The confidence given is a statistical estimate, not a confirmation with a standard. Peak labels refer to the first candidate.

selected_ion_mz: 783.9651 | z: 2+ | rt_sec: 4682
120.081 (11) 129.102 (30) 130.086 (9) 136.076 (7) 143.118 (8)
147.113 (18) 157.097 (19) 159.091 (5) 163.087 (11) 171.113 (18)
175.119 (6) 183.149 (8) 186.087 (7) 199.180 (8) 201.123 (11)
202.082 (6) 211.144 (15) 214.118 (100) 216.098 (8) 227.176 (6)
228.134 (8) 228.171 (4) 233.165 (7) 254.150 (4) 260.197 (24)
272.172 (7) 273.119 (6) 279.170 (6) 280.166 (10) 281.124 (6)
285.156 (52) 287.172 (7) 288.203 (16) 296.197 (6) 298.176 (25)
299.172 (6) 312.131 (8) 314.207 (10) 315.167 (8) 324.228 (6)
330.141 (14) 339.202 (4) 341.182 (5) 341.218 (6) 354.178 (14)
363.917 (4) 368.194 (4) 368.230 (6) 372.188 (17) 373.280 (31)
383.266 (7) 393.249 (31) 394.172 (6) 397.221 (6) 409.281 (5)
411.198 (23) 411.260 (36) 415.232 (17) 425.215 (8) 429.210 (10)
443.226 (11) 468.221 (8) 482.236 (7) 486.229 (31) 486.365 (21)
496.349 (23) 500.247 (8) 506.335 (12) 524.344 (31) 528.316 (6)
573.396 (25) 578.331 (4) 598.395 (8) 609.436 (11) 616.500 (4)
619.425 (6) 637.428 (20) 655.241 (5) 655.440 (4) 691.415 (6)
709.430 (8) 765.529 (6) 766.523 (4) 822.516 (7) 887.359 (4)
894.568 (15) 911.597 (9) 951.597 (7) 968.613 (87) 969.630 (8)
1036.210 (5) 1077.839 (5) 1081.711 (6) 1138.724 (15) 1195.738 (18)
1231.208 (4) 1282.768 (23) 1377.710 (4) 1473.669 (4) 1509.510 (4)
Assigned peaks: 147.113 is y1 +K, 260.197 is y2 +L, 373.280 is y3 +L, 486.365 is y4 +L, 573.396 is y5 +S, 911.597 is y8 +QPL, 968.613 is y9 +G, 1138.724 is y11 +GI, 1195.738 is y12 +G, 1282.768 is y13 +S, 157.097 is b1 +[Carbamyl]-L, 214.118 is b2 +G, 285.156 is b3 +A, 372.188 is b4 +S, 429.210 is b5 +G, 486.229 is b6 +G, 130.086 is y1-NH3, 765.529 is y7-H2O, 894.568 is y8-NH3, 354.178 is b4-H2O, 411.198 is b5-H2O, 468.221 is b6-H2O, 129.102 is a1, 143.118 is int GI-CO, 171.113 is int GI, 183.149 is int PL-CO, 186.087 is int GQ, 199.180 is int LL-CO, 201.123 is int LS, 202.082 is int SGG, 211.144 is int PL, 216.098 is int GAS, 227.176 is int LL, 228.134 is int GGI, 273.119 is int GASG, 280.166 is int PLS-H2O, 296.197 is int LSL-H2O, 298.176 is int PLS, 299.172 is int IGQ, 314.207 is int LSL, 315.167 is int SGGI, 339.202 is int QPL, 411.260 is int PLSL, 524.344 is int PLSLL, 637.428 is int PLSLLL
What it could be:
  [Carbamyl]-LGASGGIGQPLSLLLK (confidence 0.99)
Molecular formula: C70H123N19O21 | Bond coverage: 13 of 15 | Precursor neutral mass: 1565.916 Da | Residues whose order the peaks leave open: Q9-L11

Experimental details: Derived from Homo sapiens. How were the ions fragmented? By HCD.